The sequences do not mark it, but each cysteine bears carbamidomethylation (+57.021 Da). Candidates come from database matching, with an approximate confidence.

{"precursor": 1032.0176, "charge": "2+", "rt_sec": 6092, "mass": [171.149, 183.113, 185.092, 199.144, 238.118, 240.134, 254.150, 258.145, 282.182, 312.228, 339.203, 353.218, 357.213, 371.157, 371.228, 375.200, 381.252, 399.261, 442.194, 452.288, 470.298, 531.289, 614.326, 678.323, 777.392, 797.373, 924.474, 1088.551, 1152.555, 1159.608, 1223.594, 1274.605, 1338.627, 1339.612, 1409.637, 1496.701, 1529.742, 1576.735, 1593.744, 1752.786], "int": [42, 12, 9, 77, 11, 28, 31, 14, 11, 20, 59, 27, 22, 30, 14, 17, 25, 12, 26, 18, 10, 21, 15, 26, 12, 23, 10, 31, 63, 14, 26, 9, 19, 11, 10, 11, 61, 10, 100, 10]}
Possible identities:
* VVISAPSADAPMFVM(+15.99)GVNNK 99%
Molecular formula: C90H147N23O28S2 | Monoisotopic mass: 2062.0227 Da | Mass error: -1.0 ppm | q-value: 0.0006 | Order taken from the database: S7-A8, P11-F13, G16-V17, N18-K20
Explained peaks:
m/z 375.200: y3
m/z 531.289: y5
m/z 678.323: y6
m/z 777.392: y7
m/z 1152.555: y10
m/z 1223.594: y11
m/z 1338.627: y12
m/z 1496.701: y14
m/z 1593.744: y15
m/z 797.373: y15²⁺
m/z 199.144: b2
m/z 312.228: b3
m/z 399.261: b4
m/z 470.298: b5
m/z 614.326: y6-CH4SO
m/z 1088.551: y10-CH4SO
m/z 1529.742: y15-CH4SO
m/z 381.252: b4-H2O
m/z 452.288: b5-H2O
m/z 171.149: a2
m/z 185.092: internal PS
m/z 371.157: internal PSAD
m/z 371.228: internal VISA
m/z 442.194: internal PSADA

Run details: For digestion, trypsin was used. Spectrometer: Q Exactive.